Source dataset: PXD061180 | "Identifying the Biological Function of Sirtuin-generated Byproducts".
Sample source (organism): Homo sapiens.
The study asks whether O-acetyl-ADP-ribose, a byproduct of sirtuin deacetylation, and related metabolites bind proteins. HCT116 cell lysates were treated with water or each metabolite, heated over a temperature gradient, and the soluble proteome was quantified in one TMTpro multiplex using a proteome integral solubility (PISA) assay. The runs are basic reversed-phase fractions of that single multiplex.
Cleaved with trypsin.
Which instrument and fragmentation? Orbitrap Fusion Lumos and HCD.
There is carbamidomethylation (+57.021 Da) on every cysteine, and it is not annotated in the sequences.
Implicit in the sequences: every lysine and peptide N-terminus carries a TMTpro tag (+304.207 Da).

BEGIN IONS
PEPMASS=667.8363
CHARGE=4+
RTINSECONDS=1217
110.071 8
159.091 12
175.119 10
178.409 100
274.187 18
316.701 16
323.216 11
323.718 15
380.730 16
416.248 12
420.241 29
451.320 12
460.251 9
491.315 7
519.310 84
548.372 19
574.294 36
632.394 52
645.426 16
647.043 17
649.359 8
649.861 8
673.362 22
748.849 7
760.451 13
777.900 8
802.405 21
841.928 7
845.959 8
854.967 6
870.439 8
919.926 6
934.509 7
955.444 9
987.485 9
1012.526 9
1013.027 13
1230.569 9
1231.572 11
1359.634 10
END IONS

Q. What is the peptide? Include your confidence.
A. DVLQAAAAEHQDQGQEVNGEVR, secure

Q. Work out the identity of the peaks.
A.
110.071,imm H
175.119,y1
274.187,y2
420.241,b1
460.251,y4
491.315,a2
519.310,b2
574.294,y5
632.394,b3
673.362,y6
760.451,b4
802.405,y7
987.485,y9
1230.569,y11
1231.572,y11+i

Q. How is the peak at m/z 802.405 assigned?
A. m/z 802.405 is labelled y7, which refers to the last 7 residues (EVNGEVR), charge 1+.

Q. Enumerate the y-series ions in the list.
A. y1, y2, y4, y5, y6, y7, y9 and y11.